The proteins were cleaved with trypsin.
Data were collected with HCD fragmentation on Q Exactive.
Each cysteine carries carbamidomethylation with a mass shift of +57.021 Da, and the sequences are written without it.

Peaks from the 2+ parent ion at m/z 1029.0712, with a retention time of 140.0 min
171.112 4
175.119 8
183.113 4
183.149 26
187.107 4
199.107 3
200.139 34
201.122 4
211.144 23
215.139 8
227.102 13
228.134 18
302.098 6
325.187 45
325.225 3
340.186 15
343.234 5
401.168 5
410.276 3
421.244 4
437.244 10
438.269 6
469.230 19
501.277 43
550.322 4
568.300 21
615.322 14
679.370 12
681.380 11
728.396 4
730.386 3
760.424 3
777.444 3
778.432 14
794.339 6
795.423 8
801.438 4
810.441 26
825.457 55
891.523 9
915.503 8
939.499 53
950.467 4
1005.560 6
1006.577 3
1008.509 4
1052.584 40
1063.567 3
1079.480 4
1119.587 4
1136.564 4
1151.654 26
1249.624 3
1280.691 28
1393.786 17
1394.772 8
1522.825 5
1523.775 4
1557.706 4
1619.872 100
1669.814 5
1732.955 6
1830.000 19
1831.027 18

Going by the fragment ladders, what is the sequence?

The precursor at m/z 1029.0712, charge 2+, has a neutral mass of 2056.128 Da.

y series read C-terminus first; origin at water plus a proton (19.018):
y1 175.119: +156.101 = R
y ion 501.277: +326.158 = a gap of unknown composition
y ion 615.322: +114.045 = N
y ion 728.396: +113.074 = L/I
y ion 825.457: +97.061 = P
y ion 939.499: +114.042 = N
y ion 1052.584: +113.085 = L/I
y ion 1151.654: +99.070 = V
y ion 1280.691: +129.037 = E
y ion 1393.786: +113.095 = L/I
y ion 1522.825: +129.039 = E
y ion 1619.872: +97.047 = P
y ion 1732.955: +113.083 = L/I
y ion 1830.000: +97.045 = P
Beyond the last y ion, up to the whole peptide (MH+): 227.14 = maybe A + R, or L/I + N, or Q + V; order not shown

b ions in order from the N-terminus, measured from a proton (1.007):
b2 228.134: +227.127 = maybe A + R, or L/I + N, or Q + V; order not shown
b3 325.187: +97.053 = P
b4 438.269: +113.082 = L/I
b ion 777.444: +339.175 = a gap of unknown composition
b ion 1005.560: +228.116 = maybe D + L/I, or E + V; order not shown

These steps get as far as <gap 227.127>PLPELEVLNPLN<gap 326.158>R, leaving the gaps open. L = Leu or Ile.

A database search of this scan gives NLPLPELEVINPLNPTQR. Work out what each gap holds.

NL accounts for the 227.127 gap (calc. 227.127).
PTQ accounts for the 326.158 gap (calc. 326.159).
The whole peptide comes to 2056.132 Da, against 2056.128 measured.

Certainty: 99%
Ions assigned:
  171.11 internal PT-CO
  175.12 y1+
  183.15 internal LP-CO
  199.11 internal PT
  200.14 a2+
  211.14 internal LP
  227.10 internal PE
  228.13 b2+
  325.19 b3+
  340.19 internal LPE
  410.28 a4+
  421.24 b4-NH3+
  438.27 b4+
  469.23 internal PELE
  501.28 y4+
  550.32 internal PLPEL
  568.30 internal PELEV
  615.32 y5+
  679.37 internal PLPELE
  681.38 internal PELEVI
  728.40 y6+
  760.42 b7-NH3+
  777.44 b7+
  801.44 y14-H2O++
  810.44 y14++
  825.46 y7+
  915.50 y16++
  939.50 y8+
  1005.56 b9+
  1052.58 y9+
  1151.65 y10+
  1280.69 y11+
  1393.79 y12+
  1522.83 y13+
  1619.87 y14+
  1732.96 y15+
  1830.00 y16+